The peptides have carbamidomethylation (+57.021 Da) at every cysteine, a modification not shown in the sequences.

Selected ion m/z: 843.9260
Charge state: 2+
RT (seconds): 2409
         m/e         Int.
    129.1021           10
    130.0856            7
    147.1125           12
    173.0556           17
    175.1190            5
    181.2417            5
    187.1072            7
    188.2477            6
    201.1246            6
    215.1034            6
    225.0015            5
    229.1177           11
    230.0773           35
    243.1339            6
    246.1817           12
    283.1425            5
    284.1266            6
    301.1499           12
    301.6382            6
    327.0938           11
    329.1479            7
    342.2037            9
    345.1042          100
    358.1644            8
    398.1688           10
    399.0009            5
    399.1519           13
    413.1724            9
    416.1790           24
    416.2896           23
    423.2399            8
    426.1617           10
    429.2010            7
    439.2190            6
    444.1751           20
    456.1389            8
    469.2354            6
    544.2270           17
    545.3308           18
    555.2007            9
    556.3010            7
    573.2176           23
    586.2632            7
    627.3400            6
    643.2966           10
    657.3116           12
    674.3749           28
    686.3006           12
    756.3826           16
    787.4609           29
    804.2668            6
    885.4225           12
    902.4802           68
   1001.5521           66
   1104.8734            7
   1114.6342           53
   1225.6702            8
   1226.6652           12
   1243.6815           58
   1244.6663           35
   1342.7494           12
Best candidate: DGGDVELVDIEEGIVK
Match confidence: high, 99%
Modified residues: none
Chemical formula: C72H119N17O29
Calculated mass: 1685.8360 Da
Mass error: +0.9 ppm
Intensity explained: 75%
Cleavages seen: 13 of 15
Observed mass: 1685.837 Da
Order not fixed by the main ion series: D1-G2, G13-I14
Interpreted peaks:
147.1125  y1
246.1817  y2
416.2896  y4
545.3308  y5
674.3749  y6
787.4609  y7
902.4802  y8
1001.5521  y9
1114.6342  y10
1243.6815  y11
1342.7494  y12
173.0556  b2
230.0773  b3
345.1042  b4
444.1751  b5
573.2176  b6
686.3006  b7
129.1021  y1-H2O
130.0856  y1-NH3
1225.6702  y11-H2O
1226.6652  y11-NH3
327.0938  b4-H2O
426.1617  b5-H2O
555.2007  b6-H2O
416.1790  a5
187.1072  internal-DV-CO
201.1246  internal-VE-CO
215.1034  internal-DV
229.1177  internal-VE
243.1339  internal-EL
329.1479  internal-GGDV
342.2037  internal-VEL
358.1644  internal-DIE
429.2010  internal-IEEG

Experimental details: The protease here was trypsin. Instrument: Q Exactive HF (fragmentation by HCD).